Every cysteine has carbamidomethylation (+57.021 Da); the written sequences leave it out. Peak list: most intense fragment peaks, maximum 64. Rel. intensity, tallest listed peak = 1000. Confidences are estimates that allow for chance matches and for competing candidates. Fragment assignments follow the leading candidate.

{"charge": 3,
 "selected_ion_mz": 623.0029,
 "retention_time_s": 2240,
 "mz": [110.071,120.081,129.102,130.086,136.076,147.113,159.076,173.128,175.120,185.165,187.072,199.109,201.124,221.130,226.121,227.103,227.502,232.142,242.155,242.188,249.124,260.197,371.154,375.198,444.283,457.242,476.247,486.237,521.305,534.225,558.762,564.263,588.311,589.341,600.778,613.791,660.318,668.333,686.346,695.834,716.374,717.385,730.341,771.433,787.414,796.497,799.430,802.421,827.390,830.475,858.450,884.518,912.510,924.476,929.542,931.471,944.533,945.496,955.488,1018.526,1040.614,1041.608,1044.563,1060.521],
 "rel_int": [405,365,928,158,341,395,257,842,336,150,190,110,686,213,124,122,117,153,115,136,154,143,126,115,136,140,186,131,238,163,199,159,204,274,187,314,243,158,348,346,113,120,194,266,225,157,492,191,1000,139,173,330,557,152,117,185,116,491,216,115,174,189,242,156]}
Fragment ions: 120.081 imm. F, 129.102 y1-H2O+, 130.086 y1-NH3+, 136.076 imm. Y, 147.113 y1+, 371.154 int(PSGE), 457.242 y3+, 668.333 b6-H2O+, 686.346 b6+, 730.341 y6+, 771.433 a7+, 787.414 b14++, 799.430 b7+, 827.390 y7+, 884.518 a8+, 912.510 b8+, 955.488 y8+, 1040.614 b9+, 1041.608 b9+ iso1
What it could be:
  RAEELSLLKPSGEYFK, probability 99%
PTMs: none; Calculated mass: 1865.9887 Da; Share of listed intensity explained: 41%; Bond coverage: 8 of 15; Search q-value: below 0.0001; Protein: FERM domain containing kindlin 1 (FERMT1, A0A3Q1MW48); Precursor neutral mass: 1865.987 Da
Probable co-eluting peptide: SLVDLQLTNNK (2+, m/z 622.84): 201.124 b2+, 375.198 y3+, 476.247 y4+, 717.385 y6+, 830.475 y7+, 945.496 y8+, 1044.563 y9+

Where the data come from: The sample comes from Bos taurus. Sample conditions: strain: Holstein; material: rumen epithelium. Digestion was done with trypsin. Spectra were recorded on Q Exactive HF using HCD fragmentation.